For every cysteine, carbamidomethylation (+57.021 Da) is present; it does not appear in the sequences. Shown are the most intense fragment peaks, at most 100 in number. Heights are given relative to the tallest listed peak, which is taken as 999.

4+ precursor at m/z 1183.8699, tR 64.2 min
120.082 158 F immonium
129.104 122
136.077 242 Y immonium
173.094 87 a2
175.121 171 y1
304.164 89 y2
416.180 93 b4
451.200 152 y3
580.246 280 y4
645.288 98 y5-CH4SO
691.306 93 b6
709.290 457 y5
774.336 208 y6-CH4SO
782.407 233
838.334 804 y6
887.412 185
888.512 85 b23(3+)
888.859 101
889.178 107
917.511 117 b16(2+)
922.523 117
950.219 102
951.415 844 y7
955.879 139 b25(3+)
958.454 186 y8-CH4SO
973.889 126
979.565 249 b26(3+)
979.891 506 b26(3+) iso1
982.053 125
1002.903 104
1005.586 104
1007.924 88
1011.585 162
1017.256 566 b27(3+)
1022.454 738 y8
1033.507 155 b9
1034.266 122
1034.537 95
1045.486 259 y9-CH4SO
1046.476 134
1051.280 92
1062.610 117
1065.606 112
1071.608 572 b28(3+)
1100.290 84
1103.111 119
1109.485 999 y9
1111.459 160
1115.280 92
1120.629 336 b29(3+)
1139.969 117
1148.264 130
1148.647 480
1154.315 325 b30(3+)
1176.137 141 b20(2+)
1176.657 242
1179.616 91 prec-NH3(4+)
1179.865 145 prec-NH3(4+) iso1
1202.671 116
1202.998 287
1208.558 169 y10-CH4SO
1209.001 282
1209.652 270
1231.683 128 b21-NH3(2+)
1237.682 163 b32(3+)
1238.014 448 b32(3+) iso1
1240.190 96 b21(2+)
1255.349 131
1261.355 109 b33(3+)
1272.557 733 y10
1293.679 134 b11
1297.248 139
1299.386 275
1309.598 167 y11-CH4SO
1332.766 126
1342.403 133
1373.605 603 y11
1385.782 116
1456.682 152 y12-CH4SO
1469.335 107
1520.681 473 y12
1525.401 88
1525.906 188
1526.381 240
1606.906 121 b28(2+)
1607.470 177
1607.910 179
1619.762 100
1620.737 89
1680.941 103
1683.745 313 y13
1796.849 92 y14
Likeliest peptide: AENTQFVKDFLKGNIKKELFKLATTALYFTYSALEEEM[Oxidation]ER [confident]
Formula: C216H335N51O66S
Calculated monoisotopic mass: 4731.4146 Da
Protein's organism: Homo sapiens

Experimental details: Material from Homo sapiens was analysed. Protease for the digest: trypsin. Precursors were fragmented using HCD.